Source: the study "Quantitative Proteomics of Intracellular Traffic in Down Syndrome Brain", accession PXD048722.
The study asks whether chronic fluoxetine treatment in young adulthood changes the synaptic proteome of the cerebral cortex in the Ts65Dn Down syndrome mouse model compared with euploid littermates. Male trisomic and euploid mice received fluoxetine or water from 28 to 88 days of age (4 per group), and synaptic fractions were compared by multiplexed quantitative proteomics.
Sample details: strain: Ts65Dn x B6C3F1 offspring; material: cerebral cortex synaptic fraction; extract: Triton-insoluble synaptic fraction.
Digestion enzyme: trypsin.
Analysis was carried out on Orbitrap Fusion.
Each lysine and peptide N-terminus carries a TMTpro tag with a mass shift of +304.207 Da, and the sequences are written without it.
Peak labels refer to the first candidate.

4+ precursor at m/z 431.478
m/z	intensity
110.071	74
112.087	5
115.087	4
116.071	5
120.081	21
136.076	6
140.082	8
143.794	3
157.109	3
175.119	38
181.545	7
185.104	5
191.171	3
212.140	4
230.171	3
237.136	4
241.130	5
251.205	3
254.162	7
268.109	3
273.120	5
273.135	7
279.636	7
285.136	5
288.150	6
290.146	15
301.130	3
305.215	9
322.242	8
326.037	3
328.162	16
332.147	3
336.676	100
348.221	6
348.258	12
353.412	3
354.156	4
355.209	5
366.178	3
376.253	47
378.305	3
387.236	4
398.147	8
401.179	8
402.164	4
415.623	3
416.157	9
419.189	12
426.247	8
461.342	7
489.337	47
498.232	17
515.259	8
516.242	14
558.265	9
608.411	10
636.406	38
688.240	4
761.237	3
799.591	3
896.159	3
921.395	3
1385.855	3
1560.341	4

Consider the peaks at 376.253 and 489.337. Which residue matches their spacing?
Observed 113.084, residue mass 113.084, matched to leucine or isoleucine (L/I).

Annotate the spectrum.
m/z 110.071: immonium H
m/z 112.087: immonium R-NH3
m/z 120.081: immonium F
m/z 136.076: immonium Y
m/z 157.109: y1-H2O
m/z 175.119: y1
m/z 254.162: int PR
m/z 273.120: y2-NH3
m/z 273.135: int HY-CO
m/z 279.636: y4-NH3(2+)
m/z 285.136: int FH
m/z 288.150: y4(2+)
m/z 290.146: y2
m/z 301.130: int HY
m/z 305.215: cleaved tag
m/z 328.162: y5-NH3(2+)
m/z 336.676: y5(2+)
m/z 348.258: a1
m/z 376.253: b1
m/z 387.236: b4(2+)
m/z 401.179: y3-H2O
m/z 402.164: y3-NH3
m/z 416.157: int HYD
m/z 419.189: y3
m/z 461.342: a2
m/z 489.337: b2
m/z 498.232: int DPRE
m/z 558.265: y4-NH3
m/z 608.411: a3
m/z 636.406: b3

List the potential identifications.
1. ALFHYDPREDR | 0.99

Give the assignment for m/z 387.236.
It is b4(2+) at m/z 387.236: the first 4 residues (ALFH), charge 2+.

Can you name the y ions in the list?
y1, y2, y3, y4 and y5.

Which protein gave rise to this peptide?
MAGUK p55 subfamily member 3 (Mpp3, O88910), residues 233 to 243.

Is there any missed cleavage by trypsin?
missed=1; after R8.